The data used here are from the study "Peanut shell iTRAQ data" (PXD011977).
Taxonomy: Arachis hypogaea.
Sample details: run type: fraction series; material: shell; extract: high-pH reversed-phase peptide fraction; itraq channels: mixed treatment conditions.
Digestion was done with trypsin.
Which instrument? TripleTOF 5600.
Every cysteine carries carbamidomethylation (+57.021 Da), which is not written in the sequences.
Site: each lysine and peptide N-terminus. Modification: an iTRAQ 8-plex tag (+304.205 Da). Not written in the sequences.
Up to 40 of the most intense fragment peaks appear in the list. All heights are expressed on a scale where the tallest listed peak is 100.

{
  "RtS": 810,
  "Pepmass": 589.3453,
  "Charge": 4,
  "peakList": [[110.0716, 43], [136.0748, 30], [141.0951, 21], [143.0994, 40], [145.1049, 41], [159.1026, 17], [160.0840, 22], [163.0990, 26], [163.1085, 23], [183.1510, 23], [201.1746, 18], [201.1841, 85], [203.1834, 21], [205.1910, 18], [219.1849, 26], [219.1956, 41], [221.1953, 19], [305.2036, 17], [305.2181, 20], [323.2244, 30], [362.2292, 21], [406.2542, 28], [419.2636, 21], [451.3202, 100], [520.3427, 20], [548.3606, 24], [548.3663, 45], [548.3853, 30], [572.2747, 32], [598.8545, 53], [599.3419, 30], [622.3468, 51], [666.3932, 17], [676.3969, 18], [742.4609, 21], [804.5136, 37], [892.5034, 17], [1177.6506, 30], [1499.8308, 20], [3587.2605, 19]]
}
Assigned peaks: 451.3202: y1; 548.3663: y2; 406.2542: b1; 622.3468: b3; 598.8545: b6 2+
Ranked matches:
* TSEAAKPISLEAPK | highly likely, 90%
PTMs: only the fixed ones
Formula: C84[13C]21H180N25[15N]3O31
Mass error: -19.7 ppm
Intensity explained: 23%
Precursor neutral mass: 2353.352 Da
Residues whose order the peaks leave open: S2-E3, A4-K6, P7-A12